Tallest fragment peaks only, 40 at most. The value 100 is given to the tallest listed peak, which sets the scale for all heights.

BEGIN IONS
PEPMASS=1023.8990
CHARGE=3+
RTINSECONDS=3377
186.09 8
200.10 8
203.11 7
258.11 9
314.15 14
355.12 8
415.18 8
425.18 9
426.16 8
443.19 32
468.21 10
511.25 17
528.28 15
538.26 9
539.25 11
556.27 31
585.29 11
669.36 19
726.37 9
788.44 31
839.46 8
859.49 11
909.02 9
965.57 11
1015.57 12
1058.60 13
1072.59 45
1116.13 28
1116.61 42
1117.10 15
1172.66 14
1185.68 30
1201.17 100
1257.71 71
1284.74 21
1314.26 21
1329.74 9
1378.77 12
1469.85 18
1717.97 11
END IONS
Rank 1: GGAQEILGIDADIVTFGKVIGGGLPVGAFAAR
Assignment confidence: high
Lower-ranked matches: none
Modifications: none
Elemental formula: C139H225N37O41
Theoretical neutral mass: 3068.6659 Da
Mass error: +3.0 ppm
Share of listed intensity explained: 81%
Cleavages seen: 17 of 31
Protein match: Glutamate-1-semialdehyde 2,1-aminomutase (hemL, F0RBQ2)
Location: 250-281
Organism: Cellulophaga lytica
What each peak is: b3 (186.09), AQ internal (200.10), QE internal (258.11), b4 (314.15), IDAD internal (415.18), b5-H2O (425.18), b5-NH3 (426.16), b5 (443.19), a6 (528.28), b6-H2O (538.26), b6-NH3 (539.25), b6 (556.27), b7 (669.36), b8 (726.37), y8 (788.44), b9 (839.46), y18 2+ (859.49), y19 2+ (909.02), y20 2+ (965.57), y11 (1015.57), y22 2+ (1058.60), y12 (1072.59), y24 2+ (1172.66), y13 (1185.68), y25 2+ (1201.17), y26 2+ (1257.71), y14 (1284.74), y27 2+ (1314.26), y28 2+ (1378.77), y16 (1469.85), y18 (1717.97)

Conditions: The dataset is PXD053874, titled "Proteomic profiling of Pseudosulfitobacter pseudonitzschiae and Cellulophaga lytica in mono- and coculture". Species listed for the study: Cellulophaga lytica and Pseudosulfitobacter pseudonitzschiae. Cleaved with trypsin. Run on Orbitrap Exploris 480, fragmented with HCD.